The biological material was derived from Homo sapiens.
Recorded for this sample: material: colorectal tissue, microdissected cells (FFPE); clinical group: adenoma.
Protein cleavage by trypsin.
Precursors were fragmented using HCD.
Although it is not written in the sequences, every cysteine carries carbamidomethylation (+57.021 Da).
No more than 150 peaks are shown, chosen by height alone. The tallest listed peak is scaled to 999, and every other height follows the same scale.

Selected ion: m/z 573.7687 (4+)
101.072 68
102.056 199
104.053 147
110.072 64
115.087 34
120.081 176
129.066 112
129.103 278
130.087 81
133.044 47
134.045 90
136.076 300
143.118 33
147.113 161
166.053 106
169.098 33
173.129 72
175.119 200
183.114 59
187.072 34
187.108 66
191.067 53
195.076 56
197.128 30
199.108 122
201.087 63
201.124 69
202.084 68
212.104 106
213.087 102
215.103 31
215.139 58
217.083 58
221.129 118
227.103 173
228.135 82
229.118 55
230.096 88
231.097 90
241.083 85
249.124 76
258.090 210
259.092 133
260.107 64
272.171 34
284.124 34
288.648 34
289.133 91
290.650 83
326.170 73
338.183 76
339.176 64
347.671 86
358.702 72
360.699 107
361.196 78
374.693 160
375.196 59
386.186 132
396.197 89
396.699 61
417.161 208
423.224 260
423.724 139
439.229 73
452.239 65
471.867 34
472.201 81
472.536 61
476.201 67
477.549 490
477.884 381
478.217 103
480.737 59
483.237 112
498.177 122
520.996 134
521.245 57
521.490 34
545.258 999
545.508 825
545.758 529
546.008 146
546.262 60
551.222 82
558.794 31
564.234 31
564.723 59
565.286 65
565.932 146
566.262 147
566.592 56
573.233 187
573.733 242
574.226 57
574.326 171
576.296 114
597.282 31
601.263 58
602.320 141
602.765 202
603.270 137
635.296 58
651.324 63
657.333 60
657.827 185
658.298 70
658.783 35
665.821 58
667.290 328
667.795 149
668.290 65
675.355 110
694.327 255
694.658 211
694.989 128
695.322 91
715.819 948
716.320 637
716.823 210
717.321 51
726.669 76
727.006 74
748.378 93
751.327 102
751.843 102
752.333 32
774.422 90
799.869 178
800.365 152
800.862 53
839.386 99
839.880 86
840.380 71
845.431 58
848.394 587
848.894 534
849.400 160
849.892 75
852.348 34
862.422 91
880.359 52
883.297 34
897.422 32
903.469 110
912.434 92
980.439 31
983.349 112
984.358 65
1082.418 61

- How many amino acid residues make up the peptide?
  The peptide is 20 residues long.

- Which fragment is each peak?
  101.072 = imm Q; 102.056 = imm E; 133.044 = imm C(cam); 169.098 = int. PA; 175.119 = y1; 199.108 = int. PE-CO; 201.087 = int. EA; 212.104 = b3; 227.103 = int. PE; 230.096 = int. PC-CO; 258.090 = int. PC; 289.133 = int. CK; 347.671 = b7++; 358.702 = y5++; 386.186 = int. PCK; 396.197 = b8++; 396.699 = b8++ 13C; 423.224 = y6++; 423.724 = y6++ 13C; 477.549 = y11+++; 477.884 = y11+++ 13C; 478.217 = y11+++ 13C2; 480.737 = y7++; 483.237 = int. PPCK; 520.996 = y17++++; 521.245 = y17++++ 13C; 545.258 = y8++; 545.758 = y8++ 13C; 546.262 = y8++ 13C2; 565.932 = y14+++; 566.262 = y14+++ 13C; 566.592 = y14+++ 13C2; 597.282 = b6; 602.765 = y9++; 603.270 = y9++ 13C; 658.298 = y10-H2O++; 658.783 = y10-NH3++; 667.290 = y10++; 667.795 = y10++ 13C; 694.327 = b7; 715.819 = y11++; 716.320 = y11++ 13C; 716.823 = y11++ 13C2; 717.321 = y11++ 13C3; 726.669 = y18+++; 727.006 = y18+++ 13C; 751.327 = y12++; 799.869 = y13++; 800.365 = y13++ 13C; 800.862 = y13++ 13C2; 839.386 = y14-H2O++; 839.880 = y14-H2O++ 13C; 840.380 = y14-H2O++ 13C2; 845.431 = y6; 848.394 = y14++; 848.894 = y14++ 13C; 849.400 = y14++ 13C2; 862.422 = b9; 912.434 = y15++

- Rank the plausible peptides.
  GGPPCKPPAPEDEDEAWRQR [firm]